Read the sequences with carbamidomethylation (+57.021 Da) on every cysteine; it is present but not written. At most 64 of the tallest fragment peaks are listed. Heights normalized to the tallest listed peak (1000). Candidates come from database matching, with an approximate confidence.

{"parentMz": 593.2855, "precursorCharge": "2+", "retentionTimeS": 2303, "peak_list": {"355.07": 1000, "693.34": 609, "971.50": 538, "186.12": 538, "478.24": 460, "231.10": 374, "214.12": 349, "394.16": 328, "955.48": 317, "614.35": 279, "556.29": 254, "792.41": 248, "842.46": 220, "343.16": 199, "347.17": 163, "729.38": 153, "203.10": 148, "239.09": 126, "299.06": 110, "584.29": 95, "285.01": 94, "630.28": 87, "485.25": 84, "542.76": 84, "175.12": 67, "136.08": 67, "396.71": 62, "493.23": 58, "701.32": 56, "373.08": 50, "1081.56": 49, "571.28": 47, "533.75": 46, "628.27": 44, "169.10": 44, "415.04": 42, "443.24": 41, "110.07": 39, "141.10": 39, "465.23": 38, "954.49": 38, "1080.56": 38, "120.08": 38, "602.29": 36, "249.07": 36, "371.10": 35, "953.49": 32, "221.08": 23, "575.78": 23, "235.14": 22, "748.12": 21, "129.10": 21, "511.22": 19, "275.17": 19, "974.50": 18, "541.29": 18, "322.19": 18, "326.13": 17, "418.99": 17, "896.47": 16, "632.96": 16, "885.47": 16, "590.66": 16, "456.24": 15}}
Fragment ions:
175.12 y(1)+
322.19 y(2)+
485.25 y(3)+
556.29 y(4)+
693.34 y(5)+
347.17 y(5)++
792.41 y(6)+
396.71 y(6)++
955.48 y(7)+
478.24 y(7)++
542.76 y(8)++
231.10 b(2)+
394.16 b(3)+
493.23 b(4)+
630.28 b(5)+
701.32 b(6)+
533.75 y(8)-H2O++
203.10 a(2)+
465.23 a(4)+
602.29 a(5)+
110.07 imm(H)
120.08 imm(F)
136.08 imm(Y)
Rank 1: TEYVHAYFR
Assignment confidence: 99%
Other candidates: -
Mods: none; Share of listed intensity explained: 45%; Backbone bonds with an ion: 8 of 8; Source protein: F-BAR domain only protein 1 (FCHO1, O14526); Position in protein: 633-641; Observed mass: 1184.556 Da; Residues the ladder does not order: none

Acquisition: Taxon: Homo sapiens. Precursor fragmentation: HCD.